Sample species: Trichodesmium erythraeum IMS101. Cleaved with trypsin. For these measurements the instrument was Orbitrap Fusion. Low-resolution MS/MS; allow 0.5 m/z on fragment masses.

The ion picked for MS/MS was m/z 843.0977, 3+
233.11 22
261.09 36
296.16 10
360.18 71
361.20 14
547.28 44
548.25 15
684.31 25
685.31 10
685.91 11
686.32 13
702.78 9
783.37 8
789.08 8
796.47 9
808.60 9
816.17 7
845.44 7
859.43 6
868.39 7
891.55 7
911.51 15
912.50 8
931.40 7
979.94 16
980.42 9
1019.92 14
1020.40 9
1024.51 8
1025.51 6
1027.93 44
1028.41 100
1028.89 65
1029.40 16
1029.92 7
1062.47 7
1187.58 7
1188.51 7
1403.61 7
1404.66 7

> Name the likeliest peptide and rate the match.
M(+15.99)LVLPPSQNQSEYIQVHPQFR (0.99)

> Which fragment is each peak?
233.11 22 a2
261.09 36 b2
296.16 10 ?
360.18 71 b3
361.20 14 b3 isotope
547.28 44 y4
548.25 15 y4 isotope
684.31 25 y5
685.31 10 y5 isotope
685.91 11 y17^3
686.32 13 ?
702.78 9 y11^2
783.37 8 y6
789.08 8 ?
796.47 9 ?
808.60 9 ?
816.17 7 ?
845.44 7 ?
859.43 6 ?
868.39 7 ?
891.55 7 ?
911.51 15 y7
912.50 8 y7 isotope
931.40 7 y15^2
979.94 16 y16^2
980.42 9 ?
1019.92 14 ?
1020.40 9 ?
1024.51 8 y8
1025.51 6 y8 isotope
1027.93 44 ?
1028.41 100 y17^2
1028.89 65 ?
1029.40 16 ?
1029.92 7 ?
1062.47 7 ?
1187.58 7 y9
1188.51 7 y9 isotope
1403.61 7 y11
1404.66 7 y11 isotope

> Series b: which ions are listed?
b2 and b3.

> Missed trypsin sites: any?
No.

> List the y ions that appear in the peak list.
y4, y5, y6, y7, y8, y9, y11, y15, y16 and y17.